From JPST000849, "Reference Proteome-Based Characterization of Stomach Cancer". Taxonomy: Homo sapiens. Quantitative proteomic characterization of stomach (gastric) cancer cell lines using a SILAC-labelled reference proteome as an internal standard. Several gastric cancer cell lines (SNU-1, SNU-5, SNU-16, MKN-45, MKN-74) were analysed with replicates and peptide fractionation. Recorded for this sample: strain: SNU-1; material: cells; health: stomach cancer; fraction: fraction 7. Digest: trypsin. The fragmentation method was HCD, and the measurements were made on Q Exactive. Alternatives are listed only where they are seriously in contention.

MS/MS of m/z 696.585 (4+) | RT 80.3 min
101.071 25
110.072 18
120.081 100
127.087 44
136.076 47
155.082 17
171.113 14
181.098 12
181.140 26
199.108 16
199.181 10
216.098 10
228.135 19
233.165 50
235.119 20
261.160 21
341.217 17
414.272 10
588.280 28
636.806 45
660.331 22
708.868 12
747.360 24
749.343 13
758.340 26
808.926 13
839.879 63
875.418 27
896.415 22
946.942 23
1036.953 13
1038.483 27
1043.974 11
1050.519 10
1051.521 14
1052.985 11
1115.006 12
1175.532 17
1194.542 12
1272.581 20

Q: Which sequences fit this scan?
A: IFQGSFGGPTLYENPHYQSPNMHR[Label:13C(6)]
Confidence: 0.99

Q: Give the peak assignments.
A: imm(Q) = 101.071, imm(H) = 110.072, imm(F) = 120.081, int(GP-CO) = 127.087, imm(Y) = 136.076, int(GP) = 155.082, int(PT-CO) = 171.113, int(PT-H2O) = 181.098, y1 = 181.140, int(PT) = 199.108, int(QS) = 216.098, a2 = 233.165, int(PH) = 235.119, b2 = 261.160, y9^2 = 588.280, y10^2 = 636.806, y5 = 660.331, y6 = 747.360, y12-H2O^2 = 749.343, y12^2 = 758.340, y13^2 = 839.879, y7 = 875.418, y14^2 = 896.415, y15^2 = 946.942, y8 = 1038.483, y18-NH3^2 = 1043.974, y9 = 1175.532, y10 = 1272.581

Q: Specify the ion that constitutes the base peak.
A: Peak at m/z 120.081, assigned imm(F): the immonium ion of phenylalanine.

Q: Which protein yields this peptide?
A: Ribosome biogenesis protein BRX1 homolog (BRIX1, Q8TDN6), residues 243 to 266.

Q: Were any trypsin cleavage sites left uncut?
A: Count: 0.